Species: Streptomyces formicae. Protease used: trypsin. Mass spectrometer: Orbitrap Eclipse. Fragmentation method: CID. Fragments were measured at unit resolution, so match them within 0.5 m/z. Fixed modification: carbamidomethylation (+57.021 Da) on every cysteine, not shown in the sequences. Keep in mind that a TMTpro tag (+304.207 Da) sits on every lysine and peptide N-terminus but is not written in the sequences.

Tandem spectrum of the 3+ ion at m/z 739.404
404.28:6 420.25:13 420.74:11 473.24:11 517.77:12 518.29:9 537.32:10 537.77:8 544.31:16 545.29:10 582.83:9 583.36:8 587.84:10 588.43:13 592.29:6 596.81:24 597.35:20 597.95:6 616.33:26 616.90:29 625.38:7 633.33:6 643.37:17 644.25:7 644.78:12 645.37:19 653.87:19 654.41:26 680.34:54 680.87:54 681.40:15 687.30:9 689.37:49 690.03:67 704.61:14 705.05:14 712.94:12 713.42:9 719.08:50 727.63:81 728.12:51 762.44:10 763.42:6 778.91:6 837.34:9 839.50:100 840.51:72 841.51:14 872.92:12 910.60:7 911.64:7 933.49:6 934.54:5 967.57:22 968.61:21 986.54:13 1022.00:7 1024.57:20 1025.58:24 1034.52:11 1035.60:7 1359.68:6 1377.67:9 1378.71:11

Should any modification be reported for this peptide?
Nope.

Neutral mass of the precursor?
2215.190 Da, which is the difference m/z − 1.00728 multiplied by 3.

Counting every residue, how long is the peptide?
A total of 22 residues.

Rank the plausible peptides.
VTAGEGGGTGTGGAPVVANIAR
Assignment confidence: 99%

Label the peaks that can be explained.
473.24: y4+
544.31: y5+
643.37: y6+
839.50: y8+
420.25: y8++
910.60: y9+
967.57: y10+
1024.57: y11+
592.29: y13++
727.63: y17++
404.28: b1+
633.33: b4+
762.44: b5+
933.49: b8+
1034.52: b9+
596.81: b11++
653.87: b13++
1377.67: b14+
689.37: b14++
872.92: b18++
1022.00: b21++
582.83: y13-H2O++
719.08: y17-H2O++
587.84: b11-H2O++
644.78: b13-H2O++
1359.68: b14-H2O+
680.34: b14-H2O++
616.33: b12-H2O++ or b4-NH3+
644.25: y6+ isotope
1035.60: b9+ isotope